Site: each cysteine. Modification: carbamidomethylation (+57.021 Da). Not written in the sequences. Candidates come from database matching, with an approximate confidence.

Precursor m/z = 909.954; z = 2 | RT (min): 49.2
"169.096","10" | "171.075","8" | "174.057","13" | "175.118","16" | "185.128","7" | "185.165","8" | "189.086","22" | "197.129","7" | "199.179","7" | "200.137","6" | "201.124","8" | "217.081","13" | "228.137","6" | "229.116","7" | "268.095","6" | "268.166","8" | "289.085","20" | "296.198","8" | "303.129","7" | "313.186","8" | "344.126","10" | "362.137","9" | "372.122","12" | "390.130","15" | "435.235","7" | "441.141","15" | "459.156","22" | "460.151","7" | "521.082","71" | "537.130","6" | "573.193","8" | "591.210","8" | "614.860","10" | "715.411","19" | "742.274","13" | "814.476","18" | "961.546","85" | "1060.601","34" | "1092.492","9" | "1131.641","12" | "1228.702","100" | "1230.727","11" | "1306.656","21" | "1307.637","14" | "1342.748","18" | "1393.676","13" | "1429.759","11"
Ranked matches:
1. (+42.01)-MDTSNPAVFVNAELLR 99%
Mods: acetylation on the N-terminus | Elemental formula: C79H127N21O26S | Calculated mass: 1817.8982 Da | Bond coverage: 11 of 15 | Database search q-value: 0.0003 | Observed mass: 1817.893 Da | Stretches of unproven order: N11-L15
Matched peaks:
1228.702 → y11
961.546 → y8
1060.601 → y9
459.156 → b4-H2O
189.086 → int. TS
289.085 → b2
715.411 → y6
814.476 → y7
1342.748 → y12
175.118 → y1
390.130 → b3
742.274 → b7-NH3
217.081 → int. DT
174.057 → b1
1131.641 → y10
372.122 → b3-H2O
1429.759 → y13
169.096 → int. PA
614.860 → y11^2
362.137 → a3
268.166 → int. PAV
171.075 → int. TS-H2O
591.210 → b5
573.193 → b5-H2O
303.129 → int. TSN

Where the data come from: Source species: Nicotiana benthamiana. Sample conditions: material: leaf. Protease: trypsin. Fragmentation by HCD; spectra measured on Q Exactive.